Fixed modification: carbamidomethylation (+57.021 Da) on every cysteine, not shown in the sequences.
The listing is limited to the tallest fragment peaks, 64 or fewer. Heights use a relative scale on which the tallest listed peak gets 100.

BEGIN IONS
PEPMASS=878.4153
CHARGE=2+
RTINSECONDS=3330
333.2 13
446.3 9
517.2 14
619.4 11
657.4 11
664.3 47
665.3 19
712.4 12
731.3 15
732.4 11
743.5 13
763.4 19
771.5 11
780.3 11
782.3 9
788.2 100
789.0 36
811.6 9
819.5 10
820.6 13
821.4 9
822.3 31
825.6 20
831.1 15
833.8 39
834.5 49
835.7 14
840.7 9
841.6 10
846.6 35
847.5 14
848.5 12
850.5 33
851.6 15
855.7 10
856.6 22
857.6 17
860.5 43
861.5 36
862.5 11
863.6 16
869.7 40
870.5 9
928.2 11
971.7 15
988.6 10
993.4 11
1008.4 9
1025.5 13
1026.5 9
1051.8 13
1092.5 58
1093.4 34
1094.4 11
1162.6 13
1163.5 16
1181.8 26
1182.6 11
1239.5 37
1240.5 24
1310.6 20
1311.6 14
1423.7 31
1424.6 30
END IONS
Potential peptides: {"DVDKWSFDVFALNEA": "high, 99%"}
Chemical formula: C81H114N18O26
Precursor error: +0.5 ppm
Cleavages seen: 8 of 14
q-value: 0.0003
Measured neutral mass: 1754.816 Da
Peptide ends: one end was not made by the enzyme
Matched peaks: y3 (333.2), y4 (446.3), y5 (517.2), y6 (664.3), y7 (763.4), y9 (1025.5), y13^2 (771.5), b6 (731.3), b8 (993.4), b9 (1092.5), b10 (1239.5), b11 (1310.6), b12 (1423.7), b12^2 (712.4), b14^2 (833.8), p-H2O^2 (869.7), y6 13C (665.3), y9 13C (1026.5), b9 13C (1093.4), b10 13C (1240.5), b11 13C (1311.6), b12 13C (1424.6)

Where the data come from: The instrument was Orbitrap Fusion ETD, and the fragmentation method was CID. Expect fragment mass errors of up to 0.5 m/z. The sample consists of synthetic peptides.